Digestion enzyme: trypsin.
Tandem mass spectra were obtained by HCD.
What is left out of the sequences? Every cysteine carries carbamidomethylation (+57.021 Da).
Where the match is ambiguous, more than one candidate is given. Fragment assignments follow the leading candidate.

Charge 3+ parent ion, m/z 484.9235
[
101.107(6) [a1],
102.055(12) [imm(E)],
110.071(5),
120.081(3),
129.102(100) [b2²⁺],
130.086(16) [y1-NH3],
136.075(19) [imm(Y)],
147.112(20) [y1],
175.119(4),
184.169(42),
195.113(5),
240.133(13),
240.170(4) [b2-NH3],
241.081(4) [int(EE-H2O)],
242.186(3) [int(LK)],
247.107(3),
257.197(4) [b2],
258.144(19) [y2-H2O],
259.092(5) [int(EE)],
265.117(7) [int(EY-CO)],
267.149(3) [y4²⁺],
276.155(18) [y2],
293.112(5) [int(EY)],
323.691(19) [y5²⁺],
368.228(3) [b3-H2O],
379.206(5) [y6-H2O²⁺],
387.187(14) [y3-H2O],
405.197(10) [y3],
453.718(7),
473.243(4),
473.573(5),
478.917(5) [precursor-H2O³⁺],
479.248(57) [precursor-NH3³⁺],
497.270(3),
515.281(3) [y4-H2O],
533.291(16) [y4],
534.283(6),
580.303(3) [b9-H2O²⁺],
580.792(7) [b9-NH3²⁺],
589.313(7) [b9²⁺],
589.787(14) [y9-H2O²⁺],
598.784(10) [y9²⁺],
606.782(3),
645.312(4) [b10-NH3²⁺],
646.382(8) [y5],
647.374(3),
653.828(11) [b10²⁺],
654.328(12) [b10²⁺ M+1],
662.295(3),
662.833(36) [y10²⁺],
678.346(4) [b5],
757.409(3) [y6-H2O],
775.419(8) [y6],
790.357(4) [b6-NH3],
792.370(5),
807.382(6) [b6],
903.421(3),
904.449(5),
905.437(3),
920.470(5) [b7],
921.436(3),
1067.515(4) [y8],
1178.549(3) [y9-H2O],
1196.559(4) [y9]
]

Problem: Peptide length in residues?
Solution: Length: 11 residues.

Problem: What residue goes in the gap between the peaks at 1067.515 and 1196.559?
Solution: The residue matching the gap of 129.044 is glutamate (E), residue mass 129.043.

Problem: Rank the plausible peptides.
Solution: {"KKEYEELKEEK": "99%"}

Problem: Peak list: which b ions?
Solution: b2, b5, b6, b7, b9 and b10.

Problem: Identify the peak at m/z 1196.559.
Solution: The peak at m/z 1196.559 comes from y9, that is, the last 9 residues (EYEELKEEK), charge 1+.

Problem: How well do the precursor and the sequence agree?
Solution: Referenced to the computed m/z of 484.9242, the error is -1.4 ppm.

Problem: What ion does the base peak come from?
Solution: Assignment for m/z 129.102: b2²⁺, i.e. the first 2 residues (KK), charge 2+.